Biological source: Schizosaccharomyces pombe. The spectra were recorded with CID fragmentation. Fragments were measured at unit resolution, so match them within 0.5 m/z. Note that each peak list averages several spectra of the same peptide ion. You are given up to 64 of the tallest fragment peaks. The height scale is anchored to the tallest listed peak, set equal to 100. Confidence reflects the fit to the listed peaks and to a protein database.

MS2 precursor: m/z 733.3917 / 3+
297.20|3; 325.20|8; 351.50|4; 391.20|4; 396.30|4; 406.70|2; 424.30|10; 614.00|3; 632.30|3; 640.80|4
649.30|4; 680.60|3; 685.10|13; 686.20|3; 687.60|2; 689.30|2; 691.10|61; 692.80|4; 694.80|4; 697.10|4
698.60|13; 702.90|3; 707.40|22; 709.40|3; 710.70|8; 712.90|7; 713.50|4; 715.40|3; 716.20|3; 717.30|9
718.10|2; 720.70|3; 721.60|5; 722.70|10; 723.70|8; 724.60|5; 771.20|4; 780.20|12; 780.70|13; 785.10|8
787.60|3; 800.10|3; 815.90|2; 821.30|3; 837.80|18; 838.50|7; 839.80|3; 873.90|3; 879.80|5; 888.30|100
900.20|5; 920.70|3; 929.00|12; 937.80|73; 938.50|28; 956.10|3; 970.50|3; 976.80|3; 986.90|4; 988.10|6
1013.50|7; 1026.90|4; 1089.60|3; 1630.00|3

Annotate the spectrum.
- 325.20: b4
- 424.30: b5
- 640.80: b13-H2O 2+
- 691.10: y19 3+
- 698.60: b14-H2O 2+
- 707.40: b14 2+
- 722.70: y13 2+
- 780.20: y14 2+
- 785.10: y7
- 837.80: y15 2+
- 888.30: y16 2+
- 937.80: y17 2+
- 986.90: y18 2+
- 1013.50: y9

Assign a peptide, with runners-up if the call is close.
AGPVVTDNGNFIIDAHFGLIK - almost certain, 99%

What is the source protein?
Ribose-5-phosphate isomerase (rki1, Q9UTL3), residues 181 to 201.